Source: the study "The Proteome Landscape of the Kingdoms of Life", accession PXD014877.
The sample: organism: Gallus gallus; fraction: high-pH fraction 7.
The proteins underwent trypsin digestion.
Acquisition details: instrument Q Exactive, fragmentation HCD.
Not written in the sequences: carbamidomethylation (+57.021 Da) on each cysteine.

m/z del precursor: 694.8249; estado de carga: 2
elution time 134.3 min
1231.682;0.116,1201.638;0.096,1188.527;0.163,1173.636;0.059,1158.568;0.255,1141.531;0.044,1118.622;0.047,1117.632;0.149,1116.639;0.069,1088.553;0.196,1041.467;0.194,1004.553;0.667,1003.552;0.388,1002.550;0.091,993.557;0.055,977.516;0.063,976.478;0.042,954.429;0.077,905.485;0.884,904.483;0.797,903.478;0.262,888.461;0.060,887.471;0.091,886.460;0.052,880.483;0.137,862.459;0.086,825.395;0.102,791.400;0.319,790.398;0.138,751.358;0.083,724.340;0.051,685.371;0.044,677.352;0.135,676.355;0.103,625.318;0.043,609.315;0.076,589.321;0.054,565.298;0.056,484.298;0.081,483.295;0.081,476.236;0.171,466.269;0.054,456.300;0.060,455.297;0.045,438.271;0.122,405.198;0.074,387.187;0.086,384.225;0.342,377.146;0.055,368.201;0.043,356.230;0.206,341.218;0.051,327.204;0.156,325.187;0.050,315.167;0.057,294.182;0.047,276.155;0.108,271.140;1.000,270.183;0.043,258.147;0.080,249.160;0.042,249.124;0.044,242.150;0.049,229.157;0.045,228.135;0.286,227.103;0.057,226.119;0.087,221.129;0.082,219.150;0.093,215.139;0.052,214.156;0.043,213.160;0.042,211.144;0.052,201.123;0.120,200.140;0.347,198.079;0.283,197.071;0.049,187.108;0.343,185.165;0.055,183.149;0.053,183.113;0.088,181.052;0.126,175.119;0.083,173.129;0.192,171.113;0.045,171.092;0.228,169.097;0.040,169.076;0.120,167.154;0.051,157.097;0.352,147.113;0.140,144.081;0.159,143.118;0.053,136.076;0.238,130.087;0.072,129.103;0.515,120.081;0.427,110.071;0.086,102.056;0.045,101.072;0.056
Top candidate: VTFSETDWTFR - good
Calculated mass: 1387.6408 Da | Error: -4.0 ppm | Intensity explained: 11% | Bond coverage: 7 of 10 | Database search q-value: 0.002 | Protein match: Dynein 2 intermediate chain 1 (WDR60, F1NVZ6) | Position in protein: 707-717 | Organism: Gallus gallus
Peak assignments:
120.08	F immonium
1041.47	y8
173.13	a2
1188.53	y9
201.12	b2
825.40	y6
183.11	b2-H2O
175.12	y1
954.43	y7
609.32	y4
724.34	y5
102.06	E immonium